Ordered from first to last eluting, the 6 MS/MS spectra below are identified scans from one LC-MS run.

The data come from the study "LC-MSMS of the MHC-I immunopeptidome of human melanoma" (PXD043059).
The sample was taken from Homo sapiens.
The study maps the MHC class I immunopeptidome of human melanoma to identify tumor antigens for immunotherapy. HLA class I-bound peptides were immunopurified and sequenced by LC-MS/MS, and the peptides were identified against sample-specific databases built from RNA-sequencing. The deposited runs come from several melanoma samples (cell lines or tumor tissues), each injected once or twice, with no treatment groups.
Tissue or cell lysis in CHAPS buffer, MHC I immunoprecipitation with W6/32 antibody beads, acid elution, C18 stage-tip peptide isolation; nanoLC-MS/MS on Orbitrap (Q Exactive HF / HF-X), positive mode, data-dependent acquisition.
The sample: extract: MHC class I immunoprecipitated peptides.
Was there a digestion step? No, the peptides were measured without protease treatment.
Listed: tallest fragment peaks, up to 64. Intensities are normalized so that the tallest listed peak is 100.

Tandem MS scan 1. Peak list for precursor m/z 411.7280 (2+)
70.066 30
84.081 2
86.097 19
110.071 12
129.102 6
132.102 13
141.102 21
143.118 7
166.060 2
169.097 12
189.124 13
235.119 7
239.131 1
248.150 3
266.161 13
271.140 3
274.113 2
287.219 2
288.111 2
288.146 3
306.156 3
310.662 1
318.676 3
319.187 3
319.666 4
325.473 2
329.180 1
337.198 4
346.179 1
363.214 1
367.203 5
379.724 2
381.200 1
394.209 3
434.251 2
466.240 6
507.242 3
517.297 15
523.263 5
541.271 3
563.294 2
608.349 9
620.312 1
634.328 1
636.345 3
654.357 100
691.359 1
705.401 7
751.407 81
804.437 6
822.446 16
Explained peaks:
654.357 → y6
751.407 → y7
70.066 → P immonium
141.102 → a2
86.097 → L/I immonium
822.446 → precursor
517.297 → y5
189.124 → y2
132.102 → y1
266.161 → internal-HK
169.097 → b2
110.071 → H immonium
235.119 → internal-PH
466.240 → internal-HKAE
367.203 → y7-H2O 2+
337.198 → internal-HKA
288.146 → b3-H2O
306.156 → b3
318.676 → y6-H2O 2+
636.345 → y6-H2O
434.251 → b4
563.294 → internal-PHKAE
84.081 → K-NH3 immonium
363.214 → internal-PHK
691.359 → b7
620.312 → internal-PHKAEG
346.179 → b7 2+
634.328 → b6
329.180 → internal-KAE
Rank 1: APHKAEGL (98%)
Theoretical neutral mass: 821.4396 Da
Measured neutral mass: 821.441 Da

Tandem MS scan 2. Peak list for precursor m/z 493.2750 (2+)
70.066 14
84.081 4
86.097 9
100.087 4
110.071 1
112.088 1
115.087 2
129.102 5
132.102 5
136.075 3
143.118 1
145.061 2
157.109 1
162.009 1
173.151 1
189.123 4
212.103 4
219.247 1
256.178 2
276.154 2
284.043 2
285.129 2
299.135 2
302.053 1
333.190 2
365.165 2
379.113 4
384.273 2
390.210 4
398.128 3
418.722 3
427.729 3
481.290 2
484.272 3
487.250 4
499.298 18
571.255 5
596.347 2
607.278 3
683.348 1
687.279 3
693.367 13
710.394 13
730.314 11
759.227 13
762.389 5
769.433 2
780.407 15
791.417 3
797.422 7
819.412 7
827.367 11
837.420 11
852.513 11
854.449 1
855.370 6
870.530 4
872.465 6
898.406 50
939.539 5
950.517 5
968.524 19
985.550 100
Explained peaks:
499.298 → b4
780.407 → b7-NH3
70.066 → P immonium
693.367 → b6-NH3
710.394 → b6
837.420 → b8-NH3
86.097 → L/I immonium
797.422 → b7
132.102 → y1
84.081 → K-NH3 immonium
390.210 → b7-H2O 2+
189.123 → y2
487.250 → y5
484.272 → precursor-H2O 2+
427.729 → b8 2+
418.722 → b8-H2O 2+
276.154 → y3
596.347 → b5
769.433 → a7
299.135 → internal-PNS
384.273 → b3
256.178 → b2
481.290 → b4-H2O
112.088 → R-NH3 immonium
854.449 → b8
Rank 1: RVKDPNSGL (99%)
Theoretical neutral mass: 984.5352 Da
Measured neutral mass: 984.535 Da

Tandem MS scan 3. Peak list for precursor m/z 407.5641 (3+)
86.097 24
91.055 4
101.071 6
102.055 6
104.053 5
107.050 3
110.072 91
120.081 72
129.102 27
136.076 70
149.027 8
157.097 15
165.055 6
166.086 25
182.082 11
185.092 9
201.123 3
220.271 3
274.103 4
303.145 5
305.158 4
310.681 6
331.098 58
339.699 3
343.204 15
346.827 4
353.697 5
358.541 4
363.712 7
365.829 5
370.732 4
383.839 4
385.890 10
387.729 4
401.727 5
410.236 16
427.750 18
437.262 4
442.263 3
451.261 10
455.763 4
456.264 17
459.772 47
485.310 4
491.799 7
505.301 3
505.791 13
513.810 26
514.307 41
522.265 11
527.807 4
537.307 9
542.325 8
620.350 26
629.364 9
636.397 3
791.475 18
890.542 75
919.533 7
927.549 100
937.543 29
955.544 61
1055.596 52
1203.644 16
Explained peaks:
110.072 → H immonium
120.081 → F immonium
955.544 → y7
1055.596 → b8
459.772 → b7 2+
166.086 → y1
86.097 → L/I immonium
410.236 → b6 2+
451.261 → b7-NH3 2+
101.071 → Q immonium
401.727 → b6-NH3 2+
303.145 → y2
353.697 → b5 2+
Rank 1: HQRRQLVHF (99%)
Theoretical neutral mass: 1219.6687 Da
Measured neutral mass: 1219.670 Da

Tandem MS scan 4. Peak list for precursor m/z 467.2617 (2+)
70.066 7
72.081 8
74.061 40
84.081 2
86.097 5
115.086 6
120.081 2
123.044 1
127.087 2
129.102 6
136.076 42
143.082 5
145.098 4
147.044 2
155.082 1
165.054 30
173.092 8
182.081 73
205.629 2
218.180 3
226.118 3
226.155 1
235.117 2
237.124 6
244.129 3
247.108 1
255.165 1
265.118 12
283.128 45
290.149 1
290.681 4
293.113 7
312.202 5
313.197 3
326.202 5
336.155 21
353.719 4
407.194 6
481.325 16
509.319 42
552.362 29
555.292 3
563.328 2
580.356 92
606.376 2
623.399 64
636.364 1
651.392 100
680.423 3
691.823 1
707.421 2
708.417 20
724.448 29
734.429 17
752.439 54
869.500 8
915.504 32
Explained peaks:
651.392 → b7
580.356 → b6
182.081 → y1
623.399 → a7
752.439 → b8
283.128 → y2
136.076 → Y immonium
509.319 → b5
74.061 → T immonium
724.448 → a8
552.362 → a6
336.155 → y3-H2O
734.429 → b8-H2O
481.325 → a5
265.118 → y2-H2O
173.092 → internal-AT
72.081 → V immonium
70.066 → P immonium
407.194 → y4-H2O
115.086 → internal-AA-CO
143.082 → internal-AA
326.202 → b7 2+
290.681 → b6 2+
145.098 → internal-AT-CO
244.129 → internal-AAT
226.118 → internal-AAT-H2O
313.197 → b3
563.328 → b6-NH3
205.629 → b4 2+
127.087 → internal-GP-CO
255.165 → b5 2+
155.082 → internal-GP
Rank 1: RVGPVAATY (99%)
Theoretical neutral mass: 932.5080 Da
Measured neutral mass: 932.509 Da

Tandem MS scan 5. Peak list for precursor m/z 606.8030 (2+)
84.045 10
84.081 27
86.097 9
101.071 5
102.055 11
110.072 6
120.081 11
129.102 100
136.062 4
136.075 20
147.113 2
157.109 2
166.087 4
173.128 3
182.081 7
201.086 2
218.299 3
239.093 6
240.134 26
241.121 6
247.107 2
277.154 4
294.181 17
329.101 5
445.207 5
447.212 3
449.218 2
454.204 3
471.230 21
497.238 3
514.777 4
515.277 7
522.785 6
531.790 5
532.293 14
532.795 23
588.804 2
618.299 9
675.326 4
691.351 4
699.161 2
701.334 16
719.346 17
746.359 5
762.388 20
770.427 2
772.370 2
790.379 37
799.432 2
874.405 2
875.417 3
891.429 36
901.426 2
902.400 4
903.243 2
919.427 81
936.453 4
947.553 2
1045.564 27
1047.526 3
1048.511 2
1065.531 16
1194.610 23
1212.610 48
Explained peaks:
919.427 → b8
790.379 → b7
891.429 → a8
84.081 → K-NH3 immonium
471.230 → b4
762.388 → a7
294.181 → y2
719.346 → b6
701.334 → b6-H2O
102.055 → E immonium
120.081 → F immonium
84.045 → E-H2O immonium
618.299 → b5
101.071 → Q immonium
166.087 → y1
277.154 → y2-NH3
902.400 → b8-NH3
691.351 → a6
1047.526 → b9
454.204 → b4-NH3
772.370 → b7-H2O
Rank 1: RQADFTAEKF (99%)
Theoretical neutral mass: 1211.5935 Da
Measured neutral mass: 1211.591 Da

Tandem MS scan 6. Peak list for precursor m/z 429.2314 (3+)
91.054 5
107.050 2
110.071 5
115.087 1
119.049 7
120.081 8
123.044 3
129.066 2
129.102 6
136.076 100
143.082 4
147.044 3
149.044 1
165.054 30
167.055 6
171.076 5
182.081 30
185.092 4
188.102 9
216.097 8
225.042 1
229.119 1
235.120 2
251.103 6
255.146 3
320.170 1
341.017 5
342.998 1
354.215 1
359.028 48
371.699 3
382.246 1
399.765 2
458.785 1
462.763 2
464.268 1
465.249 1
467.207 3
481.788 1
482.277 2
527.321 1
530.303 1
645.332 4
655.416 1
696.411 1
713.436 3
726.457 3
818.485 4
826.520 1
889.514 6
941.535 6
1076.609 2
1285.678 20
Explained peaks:
136.076 → Y immonium
182.081 → y1
1285.678 → precursor
188.102 → a2
216.097 → b2
941.535 → b9
713.436 → b7
462.763 → b9-NH3 2+
696.411 → b7-NH3
229.119 → internal-ID
826.520 → b8
Rank 1: NTAKKGLIDYY (99%)
Theoretical neutral mass: 1284.6714 Da
Measured neutral mass: 1284.672 Da